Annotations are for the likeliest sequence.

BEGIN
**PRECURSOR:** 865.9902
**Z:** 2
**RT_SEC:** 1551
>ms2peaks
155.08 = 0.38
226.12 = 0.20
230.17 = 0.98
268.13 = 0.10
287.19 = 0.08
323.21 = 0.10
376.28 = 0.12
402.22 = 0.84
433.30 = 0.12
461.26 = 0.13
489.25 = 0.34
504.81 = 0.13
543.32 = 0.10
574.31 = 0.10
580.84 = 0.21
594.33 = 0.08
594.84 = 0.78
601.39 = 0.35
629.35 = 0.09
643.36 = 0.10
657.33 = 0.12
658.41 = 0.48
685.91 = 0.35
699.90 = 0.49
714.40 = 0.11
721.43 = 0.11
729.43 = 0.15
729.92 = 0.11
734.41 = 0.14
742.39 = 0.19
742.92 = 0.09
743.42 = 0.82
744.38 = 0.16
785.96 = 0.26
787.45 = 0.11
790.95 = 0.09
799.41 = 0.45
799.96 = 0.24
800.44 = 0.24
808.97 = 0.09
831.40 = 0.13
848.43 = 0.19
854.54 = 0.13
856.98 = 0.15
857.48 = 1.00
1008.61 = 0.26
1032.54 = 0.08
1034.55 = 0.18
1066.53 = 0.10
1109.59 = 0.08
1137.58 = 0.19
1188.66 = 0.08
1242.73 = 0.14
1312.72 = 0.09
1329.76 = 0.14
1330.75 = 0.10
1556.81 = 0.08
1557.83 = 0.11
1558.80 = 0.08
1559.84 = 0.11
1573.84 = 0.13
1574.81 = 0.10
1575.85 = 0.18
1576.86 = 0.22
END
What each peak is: y5 = 543.32 | y10 = 1242.73 | y11 = 1329.76 | b1 = 287.19 | b2 = 402.22 | b3 = 489.25 | b5 = 657.33 | b6 = 744.38 | b7 = 831.40 | b8 = 1188.66 | b8²⁺ = 594.84 | b9²⁺ = 643.36 | b10²⁺ = 699.90 | b11²⁺ = 743.42 | b12²⁺ = 799.96 | y11-NH3 = 1312.72 | b11-H2O²⁺ = 734.41 | b12-H2O²⁺ = 790.95 | a3 = 461.26 | precursor-H2O²⁺ = 856.98 | precursor-NH3²⁺ = 857.48 | tag ion = 230.17
First choice: [TMT6plex]-GDSPASSK[TMT6plex]PISIN
Estimated confidence: 99%
PTMs: a TMT 6/10/11-plex tag on the N-terminus and a TMT 6/10/11-plex tag on K8; Mass error: +2.4 ppm; Backbone bonds with an ion: 11 of 12; Source protein: Fibronectin (FN1, P02751); Neutral mass: 1729.966 Da; Peptide ends: one end was not made by the enzyme

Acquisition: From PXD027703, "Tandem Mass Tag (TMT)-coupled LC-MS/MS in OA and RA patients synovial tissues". Sample source (organism): Homo sapiens. Experimental condition: run type: fraction series; material: synovial tissue; mixed groups: rheumatoid arthritis pools and osteoarthritis pools; extract: high pH reversed-phase peptide fraction. The digestion used trypsin. Acquired on Q Exactive with HCD.